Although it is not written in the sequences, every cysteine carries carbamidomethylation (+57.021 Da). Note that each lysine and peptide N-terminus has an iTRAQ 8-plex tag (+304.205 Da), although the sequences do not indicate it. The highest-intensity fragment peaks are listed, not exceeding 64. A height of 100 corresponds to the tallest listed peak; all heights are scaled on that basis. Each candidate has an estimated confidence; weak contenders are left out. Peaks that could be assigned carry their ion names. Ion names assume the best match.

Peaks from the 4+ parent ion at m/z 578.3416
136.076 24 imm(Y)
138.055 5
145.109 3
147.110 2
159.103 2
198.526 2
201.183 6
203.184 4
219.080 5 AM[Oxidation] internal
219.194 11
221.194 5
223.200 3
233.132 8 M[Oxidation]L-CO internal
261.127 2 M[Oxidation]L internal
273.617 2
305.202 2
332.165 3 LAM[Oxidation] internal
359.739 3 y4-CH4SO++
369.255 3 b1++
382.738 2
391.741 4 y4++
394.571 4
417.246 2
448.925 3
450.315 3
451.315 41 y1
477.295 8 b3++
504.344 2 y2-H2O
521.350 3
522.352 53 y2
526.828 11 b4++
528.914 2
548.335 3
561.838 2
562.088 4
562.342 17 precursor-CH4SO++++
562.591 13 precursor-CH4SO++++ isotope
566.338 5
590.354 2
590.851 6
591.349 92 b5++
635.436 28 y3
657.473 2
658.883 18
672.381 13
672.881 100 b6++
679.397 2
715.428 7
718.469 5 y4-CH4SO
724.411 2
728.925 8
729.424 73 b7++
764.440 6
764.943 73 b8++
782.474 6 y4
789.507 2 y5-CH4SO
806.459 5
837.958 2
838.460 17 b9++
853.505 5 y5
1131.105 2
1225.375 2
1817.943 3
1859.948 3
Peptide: KSEVEYLAM[Oxidation]LAK, 0.99
Calculated monoisotopic mass: 2309.3433 Da
Mass error: -2.6 ppm
Cleavages seen: 10 of 11
Residues whose order the peaks leave open: S2-E3

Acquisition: The origin of the sample is Phaeodactylum tricornutum. Recorded for this sample: material: cells; fraction: fraction 2. The instrument was LTQ Orbitrap Velos.